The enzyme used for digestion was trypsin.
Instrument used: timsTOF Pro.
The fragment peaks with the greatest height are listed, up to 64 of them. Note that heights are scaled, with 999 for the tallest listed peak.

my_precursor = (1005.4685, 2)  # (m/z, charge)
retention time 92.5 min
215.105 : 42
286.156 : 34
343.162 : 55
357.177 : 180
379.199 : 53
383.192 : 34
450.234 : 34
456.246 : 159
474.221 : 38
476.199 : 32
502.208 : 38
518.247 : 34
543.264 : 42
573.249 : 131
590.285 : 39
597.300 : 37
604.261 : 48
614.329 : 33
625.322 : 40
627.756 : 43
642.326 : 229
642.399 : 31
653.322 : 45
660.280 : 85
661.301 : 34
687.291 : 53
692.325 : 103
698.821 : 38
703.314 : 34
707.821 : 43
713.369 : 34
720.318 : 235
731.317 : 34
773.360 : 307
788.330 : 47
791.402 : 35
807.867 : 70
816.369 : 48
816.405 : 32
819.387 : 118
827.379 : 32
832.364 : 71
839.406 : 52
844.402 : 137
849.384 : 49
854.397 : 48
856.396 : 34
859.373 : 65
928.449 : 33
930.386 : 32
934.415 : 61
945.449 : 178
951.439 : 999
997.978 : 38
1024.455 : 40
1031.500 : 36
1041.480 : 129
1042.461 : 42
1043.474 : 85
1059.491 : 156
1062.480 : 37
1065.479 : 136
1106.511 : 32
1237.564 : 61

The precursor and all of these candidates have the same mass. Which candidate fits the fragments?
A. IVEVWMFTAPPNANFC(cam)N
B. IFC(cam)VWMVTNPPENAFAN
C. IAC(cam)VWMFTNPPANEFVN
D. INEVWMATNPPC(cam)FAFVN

D, that is, INEVWMATNPPC(cam)FAFVN. The b and y ion matches total 0 for A, 0 for B, 1 for C and 13 for D.

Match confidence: near certain
Assigned peaks:
215.105  y2-NH3
286.156  VW internal
343.162  NEV internal
357.177  b3
379.199  y3
450.234  y4
456.246  b4
476.199  PC(cam)FA internal
502.208  PPC(cam)F internal
573.249  PPC(cam)FA internal
597.300  y5
614.329  a5
642.326  b5
720.318  PPC(cam)FAF internal
773.360  b6
816.405  a7
827.379  b7-NH3
844.402  b7
934.415  y8-NH3
945.449  b8
951.439  y8
1031.500  a9
1041.480  b9-H2O
1042.461  b9-NH3
1059.491  b9
1065.479  y9
1237.564  y11